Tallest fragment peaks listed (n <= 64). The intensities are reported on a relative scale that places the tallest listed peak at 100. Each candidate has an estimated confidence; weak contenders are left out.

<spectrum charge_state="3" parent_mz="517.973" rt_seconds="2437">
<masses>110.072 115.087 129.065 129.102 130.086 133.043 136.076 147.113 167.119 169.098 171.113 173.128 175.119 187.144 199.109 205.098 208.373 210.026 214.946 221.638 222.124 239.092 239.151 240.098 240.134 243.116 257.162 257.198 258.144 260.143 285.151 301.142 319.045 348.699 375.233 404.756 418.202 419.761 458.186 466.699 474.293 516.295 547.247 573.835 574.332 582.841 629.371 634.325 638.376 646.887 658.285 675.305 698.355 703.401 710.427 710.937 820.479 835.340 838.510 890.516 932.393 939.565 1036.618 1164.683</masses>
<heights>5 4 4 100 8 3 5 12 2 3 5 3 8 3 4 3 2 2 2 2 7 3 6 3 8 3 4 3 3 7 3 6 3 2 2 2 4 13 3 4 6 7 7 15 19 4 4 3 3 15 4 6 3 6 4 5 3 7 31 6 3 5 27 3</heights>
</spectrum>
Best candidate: MKKQPTPLRPVEK, probability 0.99
Theoretical neutral mass: 1550.8967 Da | Intensity explained: 66% | Cleavages seen: 7 of 12 | Precursor neutral mass: 1550.897 Da | Order not shown by the fragments: P7-E12
Identified fragments: 129.10: y1-H2O, 130.09: y1-NH3, 147.11: y1, 171.11: internal PT-CO, 199.11: internal PT, 243.12: b2-NH3, 257.16: internal KQ, 257.20: internal KK, 258.14: y2-H2O, 260.14: b2, 348.70: b6-H2O^2+, 419.76: y7^2+, 474.29: y12^3+, 516.30: b4, 573.84: y10-H2O^2+, 574.33: y10-NH3^2+, 582.84: y10^2+, 638.38: y11-NH3^2+, 646.89: y11^2+, 703.40: b12^2+, 710.94: y12^2+, 838.51: y7, 939.57: y8, 1036.62: y9, 1164.68: y10
Looks chimeric with: LKDYTPC[Carbamidomethyl]QEQDR [z=3] - 175.12: y1, 418.20: y3, 547.25: y4, 675.31: y5, 835.34: y6, 932.39: y7

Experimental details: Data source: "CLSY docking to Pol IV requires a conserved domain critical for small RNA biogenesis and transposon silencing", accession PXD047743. Taxon: Arabidopsis thaliana. Experimental condition: material: flowers, immunoprecipitated. Proteolytic enzyme: trypsin. Note that the instrument was Q Exactive.